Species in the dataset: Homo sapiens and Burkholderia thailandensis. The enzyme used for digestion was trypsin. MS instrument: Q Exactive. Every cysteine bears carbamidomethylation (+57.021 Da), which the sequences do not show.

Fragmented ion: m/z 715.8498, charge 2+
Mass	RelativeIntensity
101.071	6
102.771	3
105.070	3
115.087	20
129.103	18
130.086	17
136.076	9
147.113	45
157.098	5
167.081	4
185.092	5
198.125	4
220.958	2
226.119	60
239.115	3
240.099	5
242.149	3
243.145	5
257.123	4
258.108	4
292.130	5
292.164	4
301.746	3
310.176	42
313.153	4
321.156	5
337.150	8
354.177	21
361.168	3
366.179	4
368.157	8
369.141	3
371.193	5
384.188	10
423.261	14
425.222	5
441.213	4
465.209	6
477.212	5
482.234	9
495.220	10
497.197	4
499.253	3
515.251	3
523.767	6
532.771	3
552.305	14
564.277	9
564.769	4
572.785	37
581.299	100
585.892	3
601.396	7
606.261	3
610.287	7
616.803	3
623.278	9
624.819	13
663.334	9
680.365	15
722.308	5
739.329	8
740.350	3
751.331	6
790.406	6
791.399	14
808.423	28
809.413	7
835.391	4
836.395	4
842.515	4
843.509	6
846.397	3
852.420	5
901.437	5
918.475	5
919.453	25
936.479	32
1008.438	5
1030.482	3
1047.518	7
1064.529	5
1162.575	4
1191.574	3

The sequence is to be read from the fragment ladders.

A precursor at m/z 715.8498 with charge 2+ means a neutral mass of 1429.685 Da.

y series (read from the C-terminus; start 19.018, water plus a proton):
y1 147.113: +128.095 = K
y2 310.176: +163.063 = Y
y3 423.261: +113.085 = L/I
y4 552.305: +129.044 = E
y5 680.365: +128.060 = Q
y6 808.423: +128.058 = Q
y7 936.479: +128.056 = Q
y8 1064.529: +128.050 = Q
Last y ion to whole peptide (MH+): 366.16 = residues left unassigned

Reading the b ions from the N-terminus, with a proton (1.007) as the start:
b? 495.220: +494.213 = residues left unassigned
b? 623.278: +128.058 = Q
b? 751.331: +128.053 = Q
b? 1008.438: +257.107 = perhaps A + W, or E + Q (order unknown)
From the last b ion to the whole peptide (MH+ - H2O): 404.24 = residues left unassigned

Result: {366.16}QQQQELYK, incomplete where a mass is shown. Mass does not tell L from I, so L stands for either.

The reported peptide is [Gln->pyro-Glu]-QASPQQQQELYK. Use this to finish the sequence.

The gap of 366.16 is [Gln->pyro-Glu]-QASP, calculated 366.154.
Peptide mass: 1429.684 Da (calculated).

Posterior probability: 99%
Peak annotations: 101.071 = imm. Q | 129.103 = y1-H2O | 130.086 = y1-NH3 | 136.076 = imm. Y | 147.113 = y1 | 157.098 = internal SP-CO | 167.081 = internal SP-H2O | 185.092 = internal SP | 198.125 = internal PQ-CO | 226.119 = internal PQ | 240.099 = internal QE-H2O | 257.123 = internal QQ | 258.108 = internal QE | 292.164 = y2-H2O | 310.176 = y2 | 313.153 = internal SPQ | 354.177 = internal PQQ | 371.193 = internal QEL | 384.188 = internal ASPQ | 423.261 = y3 | 441.213 = internal SPQQ | 477.212 = b5-H2O | 482.234 = internal PQQQ | 495.220 = b5 | 499.253 = internal QQEL | 523.767 = y8-H2O++ | 532.771 = y8++ | 552.305 = y4 | 572.785 = y9-NH3++ | 581.299 = y9++ | 623.278 = b6 | 624.819 = y10++ | 663.334 = y5-NH3 | 680.365 = y5 | 751.331 = b7 | 790.406 = y6-H2O | 791.399 = y6-NH3 | 808.423 = y6 | 918.475 = y7-H2O | 919.453 = y7-NH3 | 936.479 = y7 | 1008.438 = b9 | 1047.518 = y8-NH3 | 1064.529 = y8